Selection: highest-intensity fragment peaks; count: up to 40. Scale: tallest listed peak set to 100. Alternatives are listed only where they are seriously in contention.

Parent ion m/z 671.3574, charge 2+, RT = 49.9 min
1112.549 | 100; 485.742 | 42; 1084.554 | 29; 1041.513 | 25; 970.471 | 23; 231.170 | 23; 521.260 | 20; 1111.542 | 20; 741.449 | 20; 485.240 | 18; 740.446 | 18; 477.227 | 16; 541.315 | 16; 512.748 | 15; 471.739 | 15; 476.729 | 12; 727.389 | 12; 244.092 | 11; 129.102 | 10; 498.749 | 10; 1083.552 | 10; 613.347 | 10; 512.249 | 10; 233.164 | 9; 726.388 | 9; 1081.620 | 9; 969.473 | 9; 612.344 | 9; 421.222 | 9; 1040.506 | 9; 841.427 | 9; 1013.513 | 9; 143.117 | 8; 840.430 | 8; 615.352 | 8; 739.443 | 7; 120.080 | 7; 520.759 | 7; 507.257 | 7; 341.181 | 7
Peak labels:
y2 +VL: 231.170
b5: 612.344
b6 +N: 726.388
b7 +N: 840.430
b8 +E: 969.473
b8^2+: 485.240
b9 +A: 1040.506
b9^2+: 520.759
b10 +A: 1111.542
b8-17^2+: 476.729
b9-17^2+: 512.249
a10: 1083.552
b7 isotope: 841.427
Peptide matches: {"LRNEVNNEAAVL": "firm"}
PTMs: none; Formula: C56H96N18O20; Theoretical neutral mass: 1340.7048 Da; Matched intensity: 25%; Backbone bonds with an ion: 6 of 11; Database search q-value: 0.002; Termini: one end was not made by the enzyme

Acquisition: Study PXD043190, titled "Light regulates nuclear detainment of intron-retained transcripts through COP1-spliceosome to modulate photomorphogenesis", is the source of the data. Species: Arabidopsis thaliana. Sample details: genotype: DCS2 overexpression (YFP tag); treatment: immunoprecipitation bait DCS2 (YFP tag). Proteolytic enzyme: trypsin. Acquisition: HCD on Orbitrap Fusion.